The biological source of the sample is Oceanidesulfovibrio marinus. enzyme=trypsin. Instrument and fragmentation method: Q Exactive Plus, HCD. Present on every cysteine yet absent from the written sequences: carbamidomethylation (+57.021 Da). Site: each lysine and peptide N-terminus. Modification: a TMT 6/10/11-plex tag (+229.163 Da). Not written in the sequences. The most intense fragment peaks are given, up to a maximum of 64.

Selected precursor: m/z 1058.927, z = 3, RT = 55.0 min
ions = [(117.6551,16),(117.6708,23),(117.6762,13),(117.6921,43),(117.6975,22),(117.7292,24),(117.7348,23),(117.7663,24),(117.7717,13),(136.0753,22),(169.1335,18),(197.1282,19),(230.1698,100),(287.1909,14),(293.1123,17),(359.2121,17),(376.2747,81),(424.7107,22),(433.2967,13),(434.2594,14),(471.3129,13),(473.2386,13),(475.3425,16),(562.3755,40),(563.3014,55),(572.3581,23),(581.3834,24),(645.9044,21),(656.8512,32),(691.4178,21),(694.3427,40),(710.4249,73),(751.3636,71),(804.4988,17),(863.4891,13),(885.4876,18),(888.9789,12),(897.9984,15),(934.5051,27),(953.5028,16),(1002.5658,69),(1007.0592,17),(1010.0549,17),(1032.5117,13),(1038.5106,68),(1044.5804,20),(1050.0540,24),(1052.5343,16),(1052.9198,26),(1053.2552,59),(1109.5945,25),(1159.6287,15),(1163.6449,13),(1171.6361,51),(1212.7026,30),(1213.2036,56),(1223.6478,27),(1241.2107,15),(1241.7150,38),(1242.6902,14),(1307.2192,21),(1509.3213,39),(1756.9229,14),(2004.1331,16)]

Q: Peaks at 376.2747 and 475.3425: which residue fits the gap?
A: The peaks are 99.0678 apart, matching valine (V) with residue mass 99.0684.

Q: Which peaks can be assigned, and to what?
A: 376.2747 [y1], 475.3425 [y2], 562.3755 [y3], 691.4178 [y4], 804.4988 [y5], 581.3834 [y6 2+], 645.9044 [y7 2+], 710.4249 [y8 2+], 2004.1331 [y14], 1002.5658 [y14 2+], 1212.7026 [y18 2+], 1241.2107 [y19 2+], 287.1909 [b1], 434.2594 [b2], 563.3014 [b3], 694.3427 [b4], 751.3636 [b5], 1171.6361 [b9], 888.9789 [y12-NH3 2+], 1052.9198 [precursor-H2O 3+], 1053.2552 [precursor-NH3 3+], 230.1698 [whole tag], 1213.2036 [y18 2+ M+1], 1241.7150 [y19 2+ M+1]

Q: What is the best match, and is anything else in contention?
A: GFEMGPPLLPLGTTDEEKLESVK
How sure: high

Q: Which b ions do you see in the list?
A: b1, b2, b3, b4, b5 and b9.

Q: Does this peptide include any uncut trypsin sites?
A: The missed-cleavage count is 1, with no cut after K18.

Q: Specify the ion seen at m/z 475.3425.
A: The ion y2 gives the peak at m/z 475.3425; it corresponds to the last 2 residues (VK), charge 1+.